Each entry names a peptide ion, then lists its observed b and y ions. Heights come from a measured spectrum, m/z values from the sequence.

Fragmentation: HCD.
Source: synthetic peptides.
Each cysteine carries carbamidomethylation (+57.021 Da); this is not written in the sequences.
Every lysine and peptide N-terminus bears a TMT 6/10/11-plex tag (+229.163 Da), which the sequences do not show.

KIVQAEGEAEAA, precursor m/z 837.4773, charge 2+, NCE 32
161.092	80	y2+
290.135	20	y3+
361.172	10	y4+
564.363	410	b6++
587.428	100	b1+
592.874	280	b7++
657.395	999	b8++
692.914	629	b9++
700.512	60	b2+
757.435	599	b10++
792.953	150	b11++
799.581	60	b3+
927.639	60	b4+
998.676	40	b5+
1127.719	50	b6+
1184.740	20	b7+
1313.783	40	b8+
1384.820	10	b9+

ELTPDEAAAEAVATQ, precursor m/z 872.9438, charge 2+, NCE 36
147.076	456	y1+
248.124	434	y2+
319.161	43	y3+
359.213	130	b1+
472.297	217	b2+
573.345	999	b3+
785.424	326	b5+
914.467	478	b6+
985.504	434	b7+
1056.541	434	b8+
1127.578	152	b9+
1256.621	196	b10+
1327.658	174	b11+
1426.726	43	b12+

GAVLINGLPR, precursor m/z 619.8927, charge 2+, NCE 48
175.119	260	y1+
272.172	380	y2+
287.192	210	b1+
358.229	579	b2+
385.256	120	y3+
442.277	90	y4+
457.297	959	b3+
556.320	70	y5+
570.381	999	b4+
669.404	60	y6+
683.465	250	b5+
782.488	60	y7+
797.508	160	b6+
854.530	170	b7+
881.557	40	y8+
952.594	20	y9+

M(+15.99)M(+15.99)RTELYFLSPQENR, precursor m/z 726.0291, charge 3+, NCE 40
175.119	679	y1+
289.162	919	y2+
322.162	240	y5++
340.675	20	b3++
365.678	30	y6++
377.206	50	b1+
418.204	130	y3+
455.720	20	b5++
546.263	170	y4+
593.794	50	b7++
643.316	969	y5+
667.328	40	b8++
730.348	999	y6+
826.923	150	y13++
843.432	699	y7+
900.441	20	y14++
990.500	569	y8+
1153.564	390	y9+
1266.648	230	y10+
1395.690	190	y11+
1496.738	90	y12+

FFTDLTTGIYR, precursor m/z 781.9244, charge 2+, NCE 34
175.119	450	y1+
338.182	80	y2+
377.239	569	b1+
508.288	110	y4+
524.307	280	b2+
609.336	90	y5+
625.355	90	b3+
710.383	120	y6+
740.382	999	b4+
823.467	959	y7+
853.466	180	b5+
938.494	150	y8+
954.513	170	b6+
1039.542	250	y9+
1055.561	70	b7+
1112.583	360	b8+
1186.610	450	y10+
1225.667	180	b9+
1388.730	100	b10+

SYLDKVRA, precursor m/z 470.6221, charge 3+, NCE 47
246.156	170	y2+
317.202	789	b1+
345.224	130	y3+
351.745	210	y4++
409.258	20	y5++
465.800	30	y6++
480.266	999	b2+
533.321	280	b5++
593.350	400	b3+
702.482	40	y4+
708.377	759	b4+